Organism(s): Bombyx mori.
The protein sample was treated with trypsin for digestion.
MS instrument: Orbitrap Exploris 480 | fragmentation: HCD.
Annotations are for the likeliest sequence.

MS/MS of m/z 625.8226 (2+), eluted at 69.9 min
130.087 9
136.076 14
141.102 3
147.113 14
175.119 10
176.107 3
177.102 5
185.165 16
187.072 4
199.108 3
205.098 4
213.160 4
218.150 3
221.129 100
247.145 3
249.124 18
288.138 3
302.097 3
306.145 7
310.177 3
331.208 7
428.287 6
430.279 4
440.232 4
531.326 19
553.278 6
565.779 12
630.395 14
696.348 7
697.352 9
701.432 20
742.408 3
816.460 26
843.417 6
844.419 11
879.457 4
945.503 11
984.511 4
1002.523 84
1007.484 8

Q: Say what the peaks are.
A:
* 175.119 = y1 +R
* 331.208 = y3 +GV
* 430.279 = y4 +V
* 531.326 = y5 +T
* 630.395 = y6 +V
* 701.432 = y7 +A
* 816.460 = y8 +D
* 945.503 = y9 +E
* 1002.523 = y10 +G
* 249.124 = b2 +TF
* 306.145 = b3 +G
* 984.511 = y10-H2O
* 288.138 = b3-H2O
* 221.129 = a2
* 177.102 = internal-FG-CO
* 187.072 = internal-GE
* 205.098 = internal-FG
* 302.097 = internal-GED

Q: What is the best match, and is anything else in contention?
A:
1. TFGEDAVTVGVR, confident

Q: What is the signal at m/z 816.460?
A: Peak m/z 816.460 -> y8: the last 8 residues (DAVTVGVR), charge 1+.

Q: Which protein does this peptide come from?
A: Hypoxia up-regulated protein 1 (101746297, A0A1L6UW57), residues 74 to 85.

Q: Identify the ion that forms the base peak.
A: You are looking at a2 at m/z 221.129, which corresponds to the first 2 residues (TF), charge 1+, minus CO.